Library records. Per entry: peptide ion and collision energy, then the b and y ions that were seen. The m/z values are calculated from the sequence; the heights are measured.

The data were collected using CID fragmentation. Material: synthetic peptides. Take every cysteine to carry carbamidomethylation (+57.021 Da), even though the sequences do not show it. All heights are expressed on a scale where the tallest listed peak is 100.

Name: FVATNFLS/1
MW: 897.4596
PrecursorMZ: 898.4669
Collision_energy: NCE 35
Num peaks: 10
318.181 1 b3+
366.202 2 y3+
419.229 2 b4+
480.245 4 y4+
533.272 8 b5+
581.293 13 y5+
652.330 24 y6+
680.340 60 b6+
751.398 2 y7+
793.424 100 b7+

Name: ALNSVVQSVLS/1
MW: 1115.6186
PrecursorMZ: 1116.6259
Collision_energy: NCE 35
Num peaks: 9
485.272 5 b5+
533.293 5 y5+
584.340 8 b6+
632.361 4 y6+
712.399 11 b7+
799.431 13 b8+
898.499 76 b9+
932.505 1 y9+
1011.583 100 b10+

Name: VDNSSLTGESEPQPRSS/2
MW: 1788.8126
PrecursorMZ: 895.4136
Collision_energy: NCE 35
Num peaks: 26
416.178 1 b4+
446.236 37 y4+
503.210 1 b5+
574.294 3 y5+
616.294 4 b6+
671.347 100 y6+
717.341 5 b7+
731.344 2 y14++
774.363 3 b8+
788.366 5 y15++
799.376 8 b15++
800.390 24 y7+
842.892 13 b16++
845.879 2 y16++
887.422 14 y8+
903.405 3 b9+
990.437 6 b10+
1016.464 8 y9+
1073.486 39 y10+
1119.480 29 b11+
1174.533 33 y11+
1216.533 2 b12+
1287.618 7 y12+
1344.591 31 b13+
1374.650 6 y13+
1461.682 2 y14+

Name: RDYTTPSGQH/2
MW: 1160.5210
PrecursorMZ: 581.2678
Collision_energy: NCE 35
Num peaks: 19
272.135 5 b2+
341.157 4 y3+
411.193 3 b7++
428.189 5 y4+
435.199 2 b3+
439.704 2 b8++
503.217 4 y9++
503.733 4 b9++
525.242 48 y5+
536.246 9 b4+
626.289 5 y6+
637.294 52 b5+
727.337 2 y7+
734.347 1 b6+
821.379 11 b7+
878.400 14 b8+
890.400 6 y8+
1005.427 5 y9+
1006.459 100 b9+

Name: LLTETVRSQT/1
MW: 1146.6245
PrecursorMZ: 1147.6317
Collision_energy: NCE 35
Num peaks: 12
457.266 2 b4+
491.257 5 y4+
558.313 11 b5+
590.326 8 y5+
657.382 9 b6+
691.373 68 y6+
813.483 79 b7+
820.416 7 y7+
900.515 30 b8+
921.464 10 y8+
1028.573 100 b9+
1034.548 6 y9+

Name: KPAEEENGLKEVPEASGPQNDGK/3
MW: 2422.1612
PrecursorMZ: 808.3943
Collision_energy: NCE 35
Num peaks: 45
297.192 1 b3+
319.161 1 y3+
342.664 1 b6++
426.235 4 b4+
433.204 4 y4+
437.207 1 y9++
484.738 2 b9++
501.728 2 y10++
548.785 7 b10++
550.254 15 y11++
555.277 3 b5+
561.263 2 y5+
599.789 4 y12++
613.307 13 b11++
658.315 8 y6+
662.841 30 b12++
664.310 5 y13++
684.320 5 b6+
711.367 7 b13++
715.337 17 y7+
728.357 6 y14++
775.888 9 b14++
784.899 9 y15++
798.363 5 b7+
802.369 6 y8+
854.923 4 b16++
855.384 4 b8+
870.432 6 y17++
873.406 8 y9+
883.434 5 b17++
934.953 2 y18++
968.468 21 b9+
995.989 3 b19++
999.474 3 y19++
1002.449 5 y10+
1053.011 3 b20++
1063.995 3 y20++
1096.563 2 b10+
1099.501 100 y11+
1110.524 11 b21++
1139.035 3 b22++
1148.040 17 y22++
1198.570 5 y12+
1324.674 7 b12+
1327.612 3 y13+